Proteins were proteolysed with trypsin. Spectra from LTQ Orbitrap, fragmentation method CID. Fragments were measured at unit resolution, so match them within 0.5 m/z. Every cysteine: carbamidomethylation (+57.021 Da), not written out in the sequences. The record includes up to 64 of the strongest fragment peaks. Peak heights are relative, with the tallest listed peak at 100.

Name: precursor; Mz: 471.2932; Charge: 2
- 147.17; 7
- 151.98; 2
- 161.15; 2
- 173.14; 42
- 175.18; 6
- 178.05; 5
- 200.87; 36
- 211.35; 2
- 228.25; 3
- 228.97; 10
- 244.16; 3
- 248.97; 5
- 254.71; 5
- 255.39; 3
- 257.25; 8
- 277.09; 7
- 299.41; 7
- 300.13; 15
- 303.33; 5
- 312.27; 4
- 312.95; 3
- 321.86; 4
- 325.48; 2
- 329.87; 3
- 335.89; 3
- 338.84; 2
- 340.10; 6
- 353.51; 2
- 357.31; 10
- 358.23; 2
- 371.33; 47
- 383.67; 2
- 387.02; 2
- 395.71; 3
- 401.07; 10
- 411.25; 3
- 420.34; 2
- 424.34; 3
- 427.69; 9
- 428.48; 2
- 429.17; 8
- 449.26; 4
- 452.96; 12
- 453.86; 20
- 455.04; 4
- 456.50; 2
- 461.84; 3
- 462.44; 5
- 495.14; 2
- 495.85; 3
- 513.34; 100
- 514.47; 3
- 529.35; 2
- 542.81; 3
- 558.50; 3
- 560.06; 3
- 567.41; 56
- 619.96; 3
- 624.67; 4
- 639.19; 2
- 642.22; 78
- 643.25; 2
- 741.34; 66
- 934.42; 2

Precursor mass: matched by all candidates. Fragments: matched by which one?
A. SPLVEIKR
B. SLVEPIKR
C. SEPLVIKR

Select B (SLVEPIKR).

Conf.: 0.99
Fragment annotation: 175.18: y1, 303.33: y2, 513.34: y4, 642.22: y5, 741.34: y6, 371.33: y6++, 427.69: y7++, 200.87: b2, 300.13: b3, 429.17: b4, 639.19: b6, 411.25: b4-H2O, 173.14: a2, 401.07: a4, 514.47: y4 M+1, 643.25: y5 M+1